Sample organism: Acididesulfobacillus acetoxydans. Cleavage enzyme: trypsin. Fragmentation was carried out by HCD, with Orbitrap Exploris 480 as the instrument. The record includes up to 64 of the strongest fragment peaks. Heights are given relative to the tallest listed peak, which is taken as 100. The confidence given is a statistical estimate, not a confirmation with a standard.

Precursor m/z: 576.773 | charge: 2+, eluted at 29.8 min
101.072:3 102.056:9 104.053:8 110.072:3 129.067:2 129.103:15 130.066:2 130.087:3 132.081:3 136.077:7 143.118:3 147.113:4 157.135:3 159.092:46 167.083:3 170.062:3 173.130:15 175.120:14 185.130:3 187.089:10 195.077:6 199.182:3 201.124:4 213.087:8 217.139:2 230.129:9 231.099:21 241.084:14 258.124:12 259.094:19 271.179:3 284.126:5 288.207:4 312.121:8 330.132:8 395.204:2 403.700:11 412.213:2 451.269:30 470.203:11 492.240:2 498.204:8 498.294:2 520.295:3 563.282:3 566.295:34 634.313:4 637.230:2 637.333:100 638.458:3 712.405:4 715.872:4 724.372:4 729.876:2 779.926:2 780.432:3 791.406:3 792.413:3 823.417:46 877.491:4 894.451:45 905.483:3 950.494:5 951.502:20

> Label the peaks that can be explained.
a1: 102.056
imm Y: 136.077
imm W: 159.092
y1: 175.120
internal AW-CO: 230.129
a2: 231.099
b2-H2O: 241.084
internal AW: 258.124
b2: 259.094
y2-NH3: 271.179
y2: 288.207
b3-H2O: 312.121
b3: 330.132
y6-NH3 2+: 403.700
y6 2+: 412.213
y3: 451.269
b4-H2O: 498.204
y4: 566.295
y5: 637.333
y6: 823.417
y7: 894.451

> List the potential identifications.
EEAWADYLR [secure, 99%]